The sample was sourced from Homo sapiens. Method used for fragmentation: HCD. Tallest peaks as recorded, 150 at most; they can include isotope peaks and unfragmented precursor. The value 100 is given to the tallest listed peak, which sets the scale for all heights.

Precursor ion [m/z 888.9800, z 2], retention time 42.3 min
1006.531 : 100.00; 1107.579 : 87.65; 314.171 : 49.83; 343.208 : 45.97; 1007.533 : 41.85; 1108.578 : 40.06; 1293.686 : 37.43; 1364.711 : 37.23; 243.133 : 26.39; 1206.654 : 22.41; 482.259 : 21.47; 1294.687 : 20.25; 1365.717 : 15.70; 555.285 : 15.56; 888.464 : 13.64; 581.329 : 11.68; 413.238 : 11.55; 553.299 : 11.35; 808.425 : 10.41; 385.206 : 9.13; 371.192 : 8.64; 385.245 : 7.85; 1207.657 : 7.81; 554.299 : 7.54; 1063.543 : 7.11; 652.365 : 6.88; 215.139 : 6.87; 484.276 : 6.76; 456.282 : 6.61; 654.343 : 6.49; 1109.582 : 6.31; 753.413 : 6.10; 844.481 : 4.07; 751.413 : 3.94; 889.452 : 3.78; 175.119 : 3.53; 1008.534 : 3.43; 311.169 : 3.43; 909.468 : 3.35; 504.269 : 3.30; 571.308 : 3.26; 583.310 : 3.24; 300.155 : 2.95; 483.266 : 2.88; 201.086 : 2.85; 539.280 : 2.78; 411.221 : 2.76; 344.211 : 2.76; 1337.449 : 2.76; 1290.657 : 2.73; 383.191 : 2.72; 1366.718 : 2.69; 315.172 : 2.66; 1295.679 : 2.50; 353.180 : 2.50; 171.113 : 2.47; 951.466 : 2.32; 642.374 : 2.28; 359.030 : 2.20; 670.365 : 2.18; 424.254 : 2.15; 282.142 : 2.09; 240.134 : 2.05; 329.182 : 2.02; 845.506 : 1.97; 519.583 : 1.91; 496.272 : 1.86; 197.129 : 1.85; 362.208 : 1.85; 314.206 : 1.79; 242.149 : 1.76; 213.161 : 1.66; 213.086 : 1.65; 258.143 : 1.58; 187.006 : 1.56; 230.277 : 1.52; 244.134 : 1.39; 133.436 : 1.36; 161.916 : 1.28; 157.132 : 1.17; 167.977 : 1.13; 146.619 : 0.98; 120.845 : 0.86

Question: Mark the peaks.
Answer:
y1 +R	175.119
y3 +PA	343.208
y5 +PD	555.285
y7 +PV	751.413
y8 +G	808.425
y9 +T	909.468
y10 +P	1006.531
y11 +T	1107.579
y12 +V	1206.654
y13 +S	1293.686
y14 +A	1364.711
b2 +LE	243.133
b3 +A	314.171
b4 +V	413.238
b5 +A	484.276
b6 +S	571.308
b6-H2O	553.299
b7-H2O	652.365
b8-H2O	753.413
a2	215.139
a4	385.245
a5	456.282
int AV	171.113
int PV	197.129
int EA	201.086
int PD	213.086
int VAS-H2O	240.134
int AVA	242.149
int VAS	258.143
int EAV	300.155
int AVAS	329.182
int PTGP	353.180
int EAVA	371.192
int SVTP	385.206
b2 isotope	244.134
b3 isotope	315.172
y3 isotope	344.211
b6-H2O isotope	554.299
y10 isotope	1007.533
y10 2nd isotope	1008.534
y11 isotope	1108.578
y11 2nd isotope	1109.582
y12 isotope	1207.657
y13 isotope	1294.687
y13 2nd isotope	1295.679
y14 isotope	1365.717
y14 2nd isotope	1366.718

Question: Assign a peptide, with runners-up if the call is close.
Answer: LEAVASVTPTGPVPDPAR (secure, 99%)

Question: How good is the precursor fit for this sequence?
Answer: With a calculated m/z of 888.9782, the error comes to +2.1 ppm.